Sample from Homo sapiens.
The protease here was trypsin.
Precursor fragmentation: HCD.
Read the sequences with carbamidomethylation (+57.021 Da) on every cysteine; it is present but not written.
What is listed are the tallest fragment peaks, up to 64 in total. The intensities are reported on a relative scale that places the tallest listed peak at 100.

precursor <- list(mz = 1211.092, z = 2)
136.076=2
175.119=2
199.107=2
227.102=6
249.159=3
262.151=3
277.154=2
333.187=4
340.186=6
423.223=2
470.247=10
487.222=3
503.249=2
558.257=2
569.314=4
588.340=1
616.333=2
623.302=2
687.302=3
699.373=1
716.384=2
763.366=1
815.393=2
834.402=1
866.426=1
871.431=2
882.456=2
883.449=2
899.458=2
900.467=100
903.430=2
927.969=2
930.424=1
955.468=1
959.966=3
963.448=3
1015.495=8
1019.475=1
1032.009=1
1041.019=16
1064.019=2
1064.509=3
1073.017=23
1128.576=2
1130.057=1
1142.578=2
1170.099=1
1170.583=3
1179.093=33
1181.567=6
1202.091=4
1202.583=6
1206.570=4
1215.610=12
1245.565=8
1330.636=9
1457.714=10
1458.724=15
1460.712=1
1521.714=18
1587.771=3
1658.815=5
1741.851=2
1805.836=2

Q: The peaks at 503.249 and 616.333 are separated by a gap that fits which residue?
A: The peaks are 113.084 apart, matching leucine or isoleucine (L/I) with residue mass 113.084.

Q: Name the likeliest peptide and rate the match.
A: YLPELM[Oxidation]AEKDSLDPSFVHASR, almost certain, 99%

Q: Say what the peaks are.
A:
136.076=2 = imm Y
175.119=2 = y1
199.107=2 = int. PE-CO
227.102=6 = int. PE
249.159=3 = a2
262.151=3 = y2
277.154=2 = b2
333.187=4 = y3
340.186=6 = int. LPE
423.223=2 = ?
470.247=10 = y4
487.222=3 = int. PELM[Oxidation]
503.249=2 = b4
558.257=2 = int. PELM[Oxidation]A
569.314=4 = y5
588.340=1 = a5
616.333=2 = b5
623.302=2 = ?
687.302=3 = int. PELM[Oxidation]AE
699.373=1 = b6-CH4SO
716.384=2 = y6
763.366=1 = b6
815.393=2 = ?
834.402=1 = b7
866.426=1 = ?
871.431=2 = y16-CH4SO 2+
882.456=2 = y8-H2O
883.449=2 = y8-NH3
899.458=2 = ?
900.467=100 = y8
903.430=2 = y16 2+
927.969=2 = y17-CH4SO 2+
930.424=1 = ?
955.468=1 = ?
959.966=3 = y17 2+
963.448=3 = b8
1015.495=8 = y9
1019.475=1 = ?
1032.009=1 = ?
1041.019=16 = y19-CH4SO 2+
1064.019=2 = y19-H2O 2+
1064.509=3 = y19-NH3 2+
1073.017=23 = y19 2+
1128.576=2 = y10
1130.057=1 = ?
1142.578=2 = b10-CH4SO
1170.099=1 = ?
1170.583=3 = ?
1179.093=33 = precursor-CH4SO 2+
1181.567=6 = ?
1202.091=4 = precursor-H2O 2+
1202.583=6 = precursor-NH3 2+
1206.570=4 = b10
1215.610=12 = y11
1245.565=8 = ?
1330.636=9 = y12
1457.714=10 = b13-CH4SO
1458.724=15 = y13
1460.712=1 = ?
1521.714=18 = b13
1587.771=3 = y14
1658.815=5 = y15
1741.851=2 = y16-CH4SO
1805.836=2 = y16

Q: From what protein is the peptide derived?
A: KH domain-containing, RNA-binding, signal transduction-associated protein 2 (KHDRBS2, Q5VWX1), residues 6 to 26.

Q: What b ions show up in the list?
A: b2, b4, b5, b6, b7, b8, b10 and b13.

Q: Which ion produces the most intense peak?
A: The peak at m/z 900.467 belongs to y8, i.e. the last 8 residues (PSFVHASR), charge 1+.

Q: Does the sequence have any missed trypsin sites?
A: Missed cleavages: 1; C-terminal to K9.